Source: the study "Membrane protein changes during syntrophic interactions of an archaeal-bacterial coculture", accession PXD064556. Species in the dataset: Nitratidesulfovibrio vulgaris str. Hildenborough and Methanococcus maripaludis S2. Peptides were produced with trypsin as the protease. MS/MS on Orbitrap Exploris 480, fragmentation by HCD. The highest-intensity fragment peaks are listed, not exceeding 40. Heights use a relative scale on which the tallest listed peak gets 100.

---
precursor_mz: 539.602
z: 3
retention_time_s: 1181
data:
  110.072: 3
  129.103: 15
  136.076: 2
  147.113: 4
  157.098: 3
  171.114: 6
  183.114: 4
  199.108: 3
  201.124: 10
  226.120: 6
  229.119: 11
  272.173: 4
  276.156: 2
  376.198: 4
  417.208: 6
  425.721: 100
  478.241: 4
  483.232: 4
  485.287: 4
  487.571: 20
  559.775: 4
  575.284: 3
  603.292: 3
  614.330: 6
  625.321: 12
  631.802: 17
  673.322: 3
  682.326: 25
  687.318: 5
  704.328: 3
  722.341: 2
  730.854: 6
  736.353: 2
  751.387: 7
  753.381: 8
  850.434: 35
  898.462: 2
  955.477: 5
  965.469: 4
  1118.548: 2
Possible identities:
1. GVPTGSYGFHENVPR [0.99]
PTMs: none
Elemental formula: C72H105N21O22
Calculated mass: 1615.7743 Da
Backbone bonds with an ion: 11 of 14
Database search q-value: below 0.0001
Protein: Peptidyl-prolyl cis-trans isomerase (ppiB-2, Q72AW7)
Protein positions: 138-152
Organism: Nitratidesulfovibrio vulgaris
Peak annotations:
- 682.326: y(12)²⁺
- 487.571: y(13)³⁺
- 631.802: y(11)²⁺
- 129.103: a(2)
- 751.387: y(6)
- 730.854: y(13)²⁺
- 614.330: y(5)
- 955.477: y(8)
- 272.173: y(2)
- 559.775: y(9)²⁺
- 376.198: y(6)²⁺
- 485.287: y(4)
- 478.241: y(8)²⁺
- 603.292: y(10)²⁺
- 673.322: b(13)²⁺
- 110.072: imm H
- 157.098: b(2)
- 136.076: imm Y
- 898.462: y(7)
- 1118.548: y(9)
- 722.341: y(13)-NH3²⁺